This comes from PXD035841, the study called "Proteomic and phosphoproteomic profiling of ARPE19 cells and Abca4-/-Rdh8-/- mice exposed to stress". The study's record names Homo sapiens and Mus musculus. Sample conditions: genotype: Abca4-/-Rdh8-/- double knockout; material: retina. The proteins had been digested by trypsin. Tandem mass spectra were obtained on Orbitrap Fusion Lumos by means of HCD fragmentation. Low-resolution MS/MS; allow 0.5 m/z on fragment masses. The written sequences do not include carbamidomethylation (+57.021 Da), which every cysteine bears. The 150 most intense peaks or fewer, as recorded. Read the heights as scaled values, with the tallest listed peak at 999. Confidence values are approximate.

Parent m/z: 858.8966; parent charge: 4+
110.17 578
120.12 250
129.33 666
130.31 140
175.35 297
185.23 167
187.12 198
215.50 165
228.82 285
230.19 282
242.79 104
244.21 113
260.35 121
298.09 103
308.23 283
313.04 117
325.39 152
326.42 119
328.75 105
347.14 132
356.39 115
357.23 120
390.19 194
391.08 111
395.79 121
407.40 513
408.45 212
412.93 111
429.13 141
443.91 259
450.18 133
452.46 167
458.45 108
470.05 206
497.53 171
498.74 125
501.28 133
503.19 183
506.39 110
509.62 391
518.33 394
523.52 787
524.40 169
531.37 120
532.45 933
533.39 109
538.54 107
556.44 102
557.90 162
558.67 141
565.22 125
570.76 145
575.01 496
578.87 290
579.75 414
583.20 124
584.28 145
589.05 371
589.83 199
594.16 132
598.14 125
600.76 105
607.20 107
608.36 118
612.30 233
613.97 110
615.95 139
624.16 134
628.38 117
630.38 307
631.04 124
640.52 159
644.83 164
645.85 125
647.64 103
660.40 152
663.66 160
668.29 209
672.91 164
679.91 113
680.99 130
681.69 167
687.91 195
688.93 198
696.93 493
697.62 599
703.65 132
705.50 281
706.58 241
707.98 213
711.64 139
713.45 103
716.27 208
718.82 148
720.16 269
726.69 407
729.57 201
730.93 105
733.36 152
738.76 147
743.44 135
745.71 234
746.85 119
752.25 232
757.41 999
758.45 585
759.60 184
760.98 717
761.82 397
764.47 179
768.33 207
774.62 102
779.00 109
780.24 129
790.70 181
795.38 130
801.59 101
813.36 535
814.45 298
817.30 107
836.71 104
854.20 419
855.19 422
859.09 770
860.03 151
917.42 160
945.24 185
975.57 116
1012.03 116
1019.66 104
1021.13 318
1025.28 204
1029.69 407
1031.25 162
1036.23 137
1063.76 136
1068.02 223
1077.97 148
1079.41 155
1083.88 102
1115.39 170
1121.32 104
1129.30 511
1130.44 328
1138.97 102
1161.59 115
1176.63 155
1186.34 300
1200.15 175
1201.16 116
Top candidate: EGSSHNWQHITDQIGMFCFTGLKPEQ(deam)VER
Reliability: outside chance, 15%
Runners-up: EGSSHNWQHITDQ(deam)IGMFCFTGLKPEQVER (outside chance, 10%); EGSSHNWQHITDQIGMFCFTGLKPEQVER isolated at M+1 (outside chance, 10%)
Ion assignments (first sequence): y4 or b9 2+ (532.45); b13 2+ (760.98); Imm-H (110.17); y19 2+ (1129.30); b12 2+ (696.93); b10 2+ (589.05); y17 2+ (1021.13); Imm-F (120.12); b6 (612.30); b2 (187.12); b10 or y20-H2O 2+ (1176.63)